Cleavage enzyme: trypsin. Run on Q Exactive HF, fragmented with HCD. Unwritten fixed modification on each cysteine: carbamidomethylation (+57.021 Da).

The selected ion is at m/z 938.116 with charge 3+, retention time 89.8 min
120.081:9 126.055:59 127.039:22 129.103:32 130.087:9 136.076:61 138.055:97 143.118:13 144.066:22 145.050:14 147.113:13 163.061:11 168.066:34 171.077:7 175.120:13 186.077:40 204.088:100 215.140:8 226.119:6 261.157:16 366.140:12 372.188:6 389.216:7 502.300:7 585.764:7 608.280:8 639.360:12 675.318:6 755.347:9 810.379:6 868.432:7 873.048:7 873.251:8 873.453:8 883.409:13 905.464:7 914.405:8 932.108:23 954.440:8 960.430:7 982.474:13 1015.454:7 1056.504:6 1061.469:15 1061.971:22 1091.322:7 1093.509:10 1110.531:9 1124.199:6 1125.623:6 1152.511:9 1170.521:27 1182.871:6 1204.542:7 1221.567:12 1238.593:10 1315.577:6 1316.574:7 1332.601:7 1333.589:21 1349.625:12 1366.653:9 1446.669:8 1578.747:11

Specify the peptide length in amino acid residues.
Its length is 23 residues.

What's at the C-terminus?
Lysine [K].

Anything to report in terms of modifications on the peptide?
Modifications to report: none.

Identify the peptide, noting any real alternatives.
EINHNFQATDYIQQQNNDHLQNK
Estimated confidence: firm

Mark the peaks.
147.113 [y1] | 261.157 [y2] | 389.216 [y3] | 502.300 [y4] | 639.360 [y5] | 868.432 [y7] | 982.474 [y8] | 1110.531 [y9] | 1238.593 [y10] | 1366.653 [y11] | 608.280 [b5] | 755.347 [b6] | 883.409 [b7] | 954.440 [b8] | 1170.521 [b10] | 585.764 [b10(2+)] | 1333.589 [b11] | 1446.669 [b12] | 129.103 [y1-H2O] | 130.087 [y1-NH3] | 372.188 [y3-NH3] | 1093.509 [y9-NH3] | 1221.567 [y10-NH3] | 1349.625 [y11-NH3] | 675.318 [y11-NH3(2+)] | 1152.511 [b10-H2O] | 1315.577 [b11-H2O] | 215.140 [a2] | 932.108 [precursor-H2O(3+)] | 120.081 [immonium F] | 136.076 [immonium Y] | 1316.574 [b11-H2O isotope]

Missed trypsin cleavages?
None.